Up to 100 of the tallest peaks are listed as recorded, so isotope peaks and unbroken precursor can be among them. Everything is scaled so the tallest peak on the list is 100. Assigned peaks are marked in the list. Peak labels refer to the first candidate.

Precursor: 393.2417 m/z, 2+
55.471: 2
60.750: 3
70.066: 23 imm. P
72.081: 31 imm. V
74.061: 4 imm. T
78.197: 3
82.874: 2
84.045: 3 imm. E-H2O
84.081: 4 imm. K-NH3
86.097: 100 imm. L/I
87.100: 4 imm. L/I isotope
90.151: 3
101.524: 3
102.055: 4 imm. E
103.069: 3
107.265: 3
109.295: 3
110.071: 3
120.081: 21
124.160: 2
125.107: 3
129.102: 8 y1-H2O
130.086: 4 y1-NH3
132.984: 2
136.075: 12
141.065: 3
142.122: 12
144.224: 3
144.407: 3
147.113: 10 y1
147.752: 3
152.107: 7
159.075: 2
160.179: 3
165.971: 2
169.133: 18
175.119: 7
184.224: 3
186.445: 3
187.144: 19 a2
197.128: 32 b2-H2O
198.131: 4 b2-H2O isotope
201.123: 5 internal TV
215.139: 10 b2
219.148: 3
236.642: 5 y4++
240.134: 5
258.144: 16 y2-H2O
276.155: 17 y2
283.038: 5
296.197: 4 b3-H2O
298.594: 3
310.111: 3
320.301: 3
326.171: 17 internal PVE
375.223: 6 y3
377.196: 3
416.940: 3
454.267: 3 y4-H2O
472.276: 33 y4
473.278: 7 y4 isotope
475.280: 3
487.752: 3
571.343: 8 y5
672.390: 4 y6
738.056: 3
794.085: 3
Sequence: LTVPVEK
How sure: 0.99
Modifications: none | Formula: C36H64N8O11 | Theoretical neutral mass: 784.4695 Da | Bond coverage: 6 of 6 | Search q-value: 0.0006 | Neutral mass: 784.469 Da

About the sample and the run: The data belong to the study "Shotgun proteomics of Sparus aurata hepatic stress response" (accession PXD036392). In terms of species, the sample is from Sparus aurata. Sample details: material: liver; trial: net handling; time: 45 days. Enzyme: trypsin. Note that the instrument was Q Exactive.